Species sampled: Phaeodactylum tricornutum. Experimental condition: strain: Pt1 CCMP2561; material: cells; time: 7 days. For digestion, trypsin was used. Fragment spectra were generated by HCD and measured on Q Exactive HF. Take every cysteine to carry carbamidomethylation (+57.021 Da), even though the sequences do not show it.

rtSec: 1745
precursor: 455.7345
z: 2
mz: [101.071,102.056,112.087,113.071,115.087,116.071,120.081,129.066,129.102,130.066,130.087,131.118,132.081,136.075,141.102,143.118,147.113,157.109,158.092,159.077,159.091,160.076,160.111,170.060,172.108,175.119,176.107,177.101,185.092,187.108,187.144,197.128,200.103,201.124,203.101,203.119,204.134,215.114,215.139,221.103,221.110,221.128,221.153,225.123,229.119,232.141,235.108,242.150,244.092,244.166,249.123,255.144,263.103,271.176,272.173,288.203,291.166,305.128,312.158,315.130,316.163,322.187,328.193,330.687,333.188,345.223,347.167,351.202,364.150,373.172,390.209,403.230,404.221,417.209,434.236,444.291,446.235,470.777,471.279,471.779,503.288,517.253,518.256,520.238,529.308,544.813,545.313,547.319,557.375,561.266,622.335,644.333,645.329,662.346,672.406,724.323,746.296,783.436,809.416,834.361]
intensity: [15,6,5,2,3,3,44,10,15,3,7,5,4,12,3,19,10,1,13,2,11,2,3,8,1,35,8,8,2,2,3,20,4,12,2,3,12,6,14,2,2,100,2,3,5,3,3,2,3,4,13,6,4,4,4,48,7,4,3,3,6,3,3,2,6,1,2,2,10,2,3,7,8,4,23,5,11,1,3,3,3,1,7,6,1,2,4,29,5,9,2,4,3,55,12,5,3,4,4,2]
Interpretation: TFDITTGR (confident, 99%)
Modifications: none | Elemental formula: C39H63N11O14 | Theoretical neutral mass: 909.4556 Da | Precursor mass error: -1.3 ppm | Matched intensity: 52% | Neutral mass: 909.454 Da
Interpreted peaks: 112.09 -> R-NH3 immonium, 120.08 -> F immonium, 157.11 -> y1-H2O, 158.09 -> y1-NH3, 159.08 -> int(TG), 175.12 -> y1, 185.09 -> int(TT-H2O), 187.14 -> int(IT-CO), 197.13 -> int(IT-H2O), 201.12 -> int(DI-CO), 203.10 -> int(TT), 215.11 -> y2-NH3, 215.14 -> int(IT), 221.13 -> a2, 229.12 -> int(DI), 232.14 -> y2, 235.11 -> int(FD-CO), 249.12 -> b2, 263.10 -> int(FD), 316.16 -> y3-NH3, 333.19 -> y3, 364.15 -> b3, 417.21 -> y4-NH3, 434.24 -> y4, 529.31 -> y5-H2O, 547.32 -> y5, 644.33 -> y6-H2O, 662.35 -> y6, 809.42 -> y7